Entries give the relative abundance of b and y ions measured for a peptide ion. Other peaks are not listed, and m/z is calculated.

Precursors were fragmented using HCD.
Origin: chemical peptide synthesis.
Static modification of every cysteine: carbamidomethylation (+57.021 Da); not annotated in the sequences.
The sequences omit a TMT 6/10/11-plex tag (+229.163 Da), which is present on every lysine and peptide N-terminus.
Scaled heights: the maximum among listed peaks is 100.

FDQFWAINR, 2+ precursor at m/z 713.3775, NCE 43
175.119 77 y1
289.162 18 y2
377.239 28 b1
402.246 11 y3
473.283 13 y4
492.266 96 b2
620.324 82 b3
659.362 15 y5
767.393 100 b4
806.431 10 y6
934.489 52 y7
953.472 29 b5
1024.509 24 b6
1049.516 12 y8
1251.636 6 b8

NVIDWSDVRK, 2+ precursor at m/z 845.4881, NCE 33
344.213 32 b1
376.276 36 y1
443.282 32 b2
510.295 27 y6²⁺
556.366 14 b3
631.445 100 y3
671.393 59 b4
1019.584 36 y6
1059.531 45 b7
1134.610 9 y7
1247.695 9 y8
1314.700 5 b9
1346.763 5 y9

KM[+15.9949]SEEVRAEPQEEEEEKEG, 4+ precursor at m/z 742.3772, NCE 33
205.082 3 y2
294.218 15 b1²⁺
367.735 5 b2²⁺
410.716 7 y5²⁺
445.588 10 b7³⁺
475.773 8 b4²⁺
512.281 80 b9³⁺
540.294 25 b5²⁺
562.340 55 y3
587.319 18 b11³⁺
630.333 43 b12³⁺
673.347 63 b13³⁺
691.382 100 y4
716.361 72 b14³⁺
759.375 87 b15³⁺
767.919 12 b9²⁺
802.390 27 b16³⁺
820.425 48 y5
880.474 7 b11²⁺
921.476 7 b17³⁺
944.460 17 y14²⁺
949.468 32 y6
1009.517 7 b13²⁺
1073.503 10 y16²⁺
1074.038 12 b14²⁺
1078.510 18 y7
1190.537 5 y18²⁺
1207.553 8 y8
1432.664 17 y10

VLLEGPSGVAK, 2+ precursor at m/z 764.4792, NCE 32
329.239 79 b1
376.276 36 y1
394.247 2 y6²⁺
442.323 77 b2
447.313 39 y2
487.279 1 y8²⁺
546.381 8 y3
555.407 60 b3
600.363 1 y10²⁺
603.403 17 y4
684.449 82 b4
690.435 7 y5
741.471 39 b5
787.488 48 y6
838.524 1 b6
844.509 100 y7
925.556 7 b7
973.552 54 y8
982.577 10 b8
1081.646 17 b9
1086.636 41 y9
1152.683 14 b10
1199.720 45 y10

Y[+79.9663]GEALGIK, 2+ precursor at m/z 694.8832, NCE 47
376.276 92 y1
473.200 46 b1
489.360 17 y2
530.221 21 b2
546.381 54 y3
659.264 100 b3
659.465 20 y4
730.301 62 b4
730.502 9 y5
843.385 23 b5
900.407 31 b6
916.567 5 y7
1013.491 4 b7

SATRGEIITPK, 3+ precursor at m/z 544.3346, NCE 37
237.168 20 y2²⁺
376.276 40 y1
416.230 40 b6²⁺
473.328 100 y2
529.314 20 b8²⁺
574.376 40 y3
579.838 20 b9²⁺
687.460 20 y4

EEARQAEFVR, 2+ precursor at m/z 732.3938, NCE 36
175.119 100 y1
421.256 22 y3
488.255 11 b2
488.770 22 y8²⁺
553.291 22 y9²⁺
645.338 22 b9²⁺
1043.532 22 b7
1289.669 33 b9

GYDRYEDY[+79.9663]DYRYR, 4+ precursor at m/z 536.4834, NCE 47
175.119 41 y1
247.645 3 y3²⁺
287.192 12 b1
329.177 100 y4²⁺
338.182 36 y2
361.195 13 b4²⁺
450.255 10 b2
507.248 6 b6²⁺
508.205 5 y6²⁺
564.762 31 b7²⁺
565.282 31 b3
657.347 2 y4
686.276 3 b8²⁺
743.790 3 b9²⁺

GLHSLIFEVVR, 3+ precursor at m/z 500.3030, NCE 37
175.119 41 y1
269.171 80 b3²⁺
274.187 5 y2
287.192 9 b1
312.687 100 b4²⁺
369.229 16 b5²⁺
373.256 21 y3
400.276 64 b2
425.771 4 b6²⁺
502.298 31 y4
537.335 21 b3
613.361 1 b9²⁺
624.367 22 b4
649.367 96 y5
737.451 7 b5
762.451 58 y6
875.535 16 y7
962.567 14 y8

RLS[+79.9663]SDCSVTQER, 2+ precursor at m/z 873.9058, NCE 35
175.119 74 y1
304.162 8 y2
386.271 57 b1
432.220 8 y3
499.355 12 b2
533.268 13 y4
632.336 5 y5
719.368 11 y6
868.413 9 b5
879.399 100 y7
994.426 8 y8
1081.458 25 y9